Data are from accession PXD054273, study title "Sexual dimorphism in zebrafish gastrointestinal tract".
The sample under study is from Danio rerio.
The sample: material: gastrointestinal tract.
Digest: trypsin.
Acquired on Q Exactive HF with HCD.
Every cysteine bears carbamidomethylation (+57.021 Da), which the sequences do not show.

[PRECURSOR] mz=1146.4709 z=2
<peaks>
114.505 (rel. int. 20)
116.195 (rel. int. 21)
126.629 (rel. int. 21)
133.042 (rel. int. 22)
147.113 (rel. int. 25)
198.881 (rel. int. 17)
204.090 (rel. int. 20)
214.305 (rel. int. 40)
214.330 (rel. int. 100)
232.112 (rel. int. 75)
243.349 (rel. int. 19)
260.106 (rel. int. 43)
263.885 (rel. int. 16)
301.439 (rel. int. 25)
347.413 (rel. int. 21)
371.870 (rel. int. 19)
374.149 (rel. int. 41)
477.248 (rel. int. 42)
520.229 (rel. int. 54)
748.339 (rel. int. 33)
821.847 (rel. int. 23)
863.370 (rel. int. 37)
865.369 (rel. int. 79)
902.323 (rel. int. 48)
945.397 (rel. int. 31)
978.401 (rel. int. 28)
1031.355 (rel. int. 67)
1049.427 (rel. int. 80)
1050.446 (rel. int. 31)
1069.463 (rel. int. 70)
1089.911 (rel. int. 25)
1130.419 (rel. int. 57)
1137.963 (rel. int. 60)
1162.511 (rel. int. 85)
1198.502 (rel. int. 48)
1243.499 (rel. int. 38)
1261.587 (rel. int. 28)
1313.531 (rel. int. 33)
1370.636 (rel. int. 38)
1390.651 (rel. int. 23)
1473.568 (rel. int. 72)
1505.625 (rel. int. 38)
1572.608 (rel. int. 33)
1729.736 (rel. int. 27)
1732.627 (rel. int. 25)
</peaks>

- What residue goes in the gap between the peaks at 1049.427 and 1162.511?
  The difference is 113.084, which corresponds to leucine or isoleucine (L/I), residue mass 113.084.

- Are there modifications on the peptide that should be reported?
  No, none to report.

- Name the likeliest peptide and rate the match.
  LCECSHDEVLADDLDANCR
Match confidence: 0.99
Alternative assignments: none

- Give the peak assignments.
  133.042 imm C(cam) | 520.229 y(4) | 748.339 y(6) | 821.847 y(14)++ | 863.370 y(7) | 865.369 y(15)++ | 902.323 b(7) | 945.397 y(16)++ | 978.401 y(8) | 1031.355 b(8) | 1049.427 y(9) | 1089.911 y(18)++ | 1130.419 b(9) | 1137.963 parent-NH3++ | 1162.511 y(10) | 1243.499 b(10) | 1261.587 y(11) | 1390.651 y(12) | 1505.625 y(13) | 1729.736 y(15)
Another precursor seems to contribute: CVNGQCVCDEGFGSEDCGLK, charge 2, m/z 1145.95; its peaks: 147.113 y(1) | 260.106 b(2) | 374.149 b(3) | 477.248 y(4) | 1069.463 y(10) | 1198.502 y(11) | 1313.531 y(12)